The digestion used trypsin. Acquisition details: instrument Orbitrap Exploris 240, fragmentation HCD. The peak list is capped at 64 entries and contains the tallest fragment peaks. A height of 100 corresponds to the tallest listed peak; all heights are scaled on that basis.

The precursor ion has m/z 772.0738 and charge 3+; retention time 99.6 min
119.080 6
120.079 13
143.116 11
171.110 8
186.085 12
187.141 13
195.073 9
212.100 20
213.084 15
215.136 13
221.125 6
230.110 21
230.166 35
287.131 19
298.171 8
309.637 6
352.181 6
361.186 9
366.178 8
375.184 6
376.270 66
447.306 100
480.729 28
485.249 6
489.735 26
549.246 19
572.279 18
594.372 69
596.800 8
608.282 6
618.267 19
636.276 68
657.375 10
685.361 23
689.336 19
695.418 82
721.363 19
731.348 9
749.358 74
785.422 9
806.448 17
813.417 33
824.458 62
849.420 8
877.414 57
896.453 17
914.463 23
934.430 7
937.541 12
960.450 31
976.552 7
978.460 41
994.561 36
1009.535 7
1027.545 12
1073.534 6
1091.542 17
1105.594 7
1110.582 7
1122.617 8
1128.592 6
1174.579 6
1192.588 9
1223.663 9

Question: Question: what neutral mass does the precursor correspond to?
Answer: With 1.00728 as the proton mass, (m/z − 1.00728) × 3 = 2313.200 Da.

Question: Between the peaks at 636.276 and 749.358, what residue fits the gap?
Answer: The spacing of 113.082 matches leucine or isoleucine (L/I), whose residue mass is 113.084.

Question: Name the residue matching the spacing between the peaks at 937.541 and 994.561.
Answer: Gap 57.020: glycine (G), residue mass 57.021.

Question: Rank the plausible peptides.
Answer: [TMT6plex]-DGM[Oxidation]SLQTLTQGLETFAK[TMT6plex] (secure, 99%)

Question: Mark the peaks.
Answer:
- 447.306: y2
- 695.418: y4
- 749.358: b5
- 594.372: y3
- 636.276: b4
- 376.270: y1
- 824.458: y5
- 877.414: b6
- 978.460: b7
- 994.561: y7
- 230.166: cleaved tag
- 813.417: b6-CH4SO
- 960.450: b7-H2O
- 685.361: b5-CH4SO
- 914.463: b7-CH4SO
- 230.110: internal QT
- 212.100: internal QT-H2O
- 721.363: a5
- 549.246: b3
- 618.267: b4-H2O
- 287.131: internal TQG
- 572.279: b4-CH4SO
- 1091.542: b8
- 806.448: y5-H2O
- 215.136: internal TL
- 120.079: imm. F
- 187.141: internal TL-CO
- 1027.545: b8-CH4SO
- 937.541: y6
- 186.085: internal QG
- 143.116: internal GL-CO
- 1223.663: y9
- 731.348: b5-H2O
- 1192.588: b9
- 171.110: internal GL
- 1122.617: y8
- 849.420: a6
- 976.552: y7-H2O
- 1105.594: y8-NH3
- 1073.534: b8-H2O
- 608.282: a4
- 1128.592: b9-CH4SO
- 485.249: b3-CH4SO
- 1174.579: b9-H2O

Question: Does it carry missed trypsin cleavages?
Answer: Zero.